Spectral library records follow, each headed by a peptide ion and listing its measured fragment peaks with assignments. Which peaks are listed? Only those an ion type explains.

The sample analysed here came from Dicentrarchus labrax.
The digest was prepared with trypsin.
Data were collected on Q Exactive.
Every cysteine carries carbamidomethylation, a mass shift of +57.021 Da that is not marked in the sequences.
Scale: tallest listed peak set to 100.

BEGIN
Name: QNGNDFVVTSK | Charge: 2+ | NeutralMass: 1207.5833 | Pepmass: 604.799
ProductMz|RA|label
84.045|37|immonium Q-17
84.082|26|immonium K-17
87.056|6|immonium N
101.072|28|a1
120.081|12|immonium F
129.102|31|y1-18
130.086|22|y1-17
147.113|46|y1
172.072|7|NG internal
199.144|6|VV internal
216.134|13|y2-18
225.098|11|b2-18
226.082|37|b2-17
234.145|64|y2
243.109|11|b2
282.119|7|b3-18
283.104|5|b3-17
287.099|5|GND internal
317.183|7|y3-18
335.193|100|y3
362.170|5|DFV internal
377.145|4|NDF internal
396.162|5|b4-18
397.147|5|b4-17
416.250|8|y4-18
434.261|75|y4
511.189|19|b5-18
512.173|46|b5-17
533.330|39|y5
595.793|29|precursor-18^2
658.256|13|b6-18
659.243|10|b6-17
680.400|27|y6
757.325|22|b7-18
795.423|16|y7
856.395|10|b8-18
966.485|10|y9
END
Assignment confidence: 99%

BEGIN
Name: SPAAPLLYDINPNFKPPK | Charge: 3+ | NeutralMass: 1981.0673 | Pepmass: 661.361
ProductMz|RA|label
141.102|8|PA-28 internal
147.113|11|y1
157.097|27|a2
169.097|15|PA internal
183.149|30|PL-28 internal
185.092|37|b2
199.180|13|LL-28 internal
201.123|12|DI-28 internal
211.144|39|PL internal
212.103|21|NP internal
226.155|8|y2-18
227.175|10|LL internal
229.118|6|DI internal
238.119|14|b3-18
240.134|14|PAA internal
244.166|32|y2
256.129|57|b3
276.170|8|FK internal
279.098|13|YD internal
282.181|9|APL internal
299.171|12|a4
309.156|7|b4-18
323.208|10|y3-18
324.228|23|PLL internal
327.166|23|b4
341.218|100|y3
359.171|18|PNF internal
392.182|8|LYD internal
414.242|9|y7^2
469.313|5|y4
473.215|5|NPNF internal
487.265|21|PNFK internal
537.304|11|b6
563.356|6|PAAPLL internal
602.319|30|PLLYD internal
616.381|6|y5
650.387|14|b7
715.399|6|PLLYDI internal
723.391|6|y12^2
730.423|6|y6
827.477|44|y7
928.478|15|b9
1169.633|10|y10
1332.696|12|y11
1445.778|6|y12
END
Assignment confidence: 99%

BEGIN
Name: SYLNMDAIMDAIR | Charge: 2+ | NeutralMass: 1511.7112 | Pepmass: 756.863
ProductMz|RA|label
136.076|23|immonium Y
157.134|3|AI-28 internal
158.092|2|y1-17
175.119|17|y1
185.129|2|AI internal
200.139|3|LN-28 internal
218.096|4|NM-28 internal
223.108|100|a2
228.134|17|LN internal
246.091|5|NM internal
247.075|2|MD internal
249.159|4|YL-28 internal
251.103|59|b2
271.177|2|y2-17
277.155|2|YL internal
288.203|4|y2
300.155|2|DAI internal
318.112|4|MDA internal
342.214|2|y3-17
346.176|4|b3-18
359.240|28|y3
361.117|3|NMD internal
364.187|9|b3
391.197|3|YLN internal
431.196|3|MDAI internal
432.155|4|NMDA internal
461.203|3|b4-17
474.267|12|y4
478.229|4|b4
605.307|35|y5
609.270|4|b5
718.391|27|y6
789.429|48|y7
887.431|2|y8-17
904.455|57|y8
1035.496|34|y9
1132.516|6|y10-17
1149.539|43|y10
1245.599|5|y11-17
1262.623|12|y11
END
Assignment confidence: 99%